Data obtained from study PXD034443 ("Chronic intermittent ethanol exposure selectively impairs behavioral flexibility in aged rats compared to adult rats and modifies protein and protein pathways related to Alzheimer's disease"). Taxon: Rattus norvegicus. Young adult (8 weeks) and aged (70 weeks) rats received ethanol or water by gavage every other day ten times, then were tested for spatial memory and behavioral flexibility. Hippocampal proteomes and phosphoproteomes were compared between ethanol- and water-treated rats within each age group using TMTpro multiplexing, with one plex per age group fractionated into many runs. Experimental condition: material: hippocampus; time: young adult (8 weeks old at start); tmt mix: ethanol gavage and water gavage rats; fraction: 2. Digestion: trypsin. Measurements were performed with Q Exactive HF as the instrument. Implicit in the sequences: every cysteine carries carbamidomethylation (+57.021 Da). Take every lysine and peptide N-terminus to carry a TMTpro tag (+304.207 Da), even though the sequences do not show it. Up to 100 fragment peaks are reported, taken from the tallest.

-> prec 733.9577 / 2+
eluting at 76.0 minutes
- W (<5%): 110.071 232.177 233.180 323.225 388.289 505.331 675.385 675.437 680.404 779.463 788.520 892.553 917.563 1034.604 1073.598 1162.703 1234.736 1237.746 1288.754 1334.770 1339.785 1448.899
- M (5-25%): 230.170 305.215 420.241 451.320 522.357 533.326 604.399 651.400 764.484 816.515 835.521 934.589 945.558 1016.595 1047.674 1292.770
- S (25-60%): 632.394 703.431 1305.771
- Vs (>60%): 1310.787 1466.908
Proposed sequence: DLVAIEAK
P(correct): 99%
Error: +0.5 ppm | Intensity explained: 70% | Bonds covered: 7 of 7 | Taxon: Rattus norvegicus | Neutral mass: 1465.901 Da
Labelled peaks:
tag ion: 305.22
b1: 420.24
y1: 451.32
a2: 505.33
y2: 522.36
b2: 533.33
a3: 604.40
b3: 632.39
y3: 651.40
a4: 675.44
b4: 703.43
y4: 764.48
a5: 788.52
b5: 816.52
y5: 835.52
y6-NH3: 917.56
y6: 934.59
b6: 945.56
b7: 1016.60
y7: 1047.67
precursor: 1466.91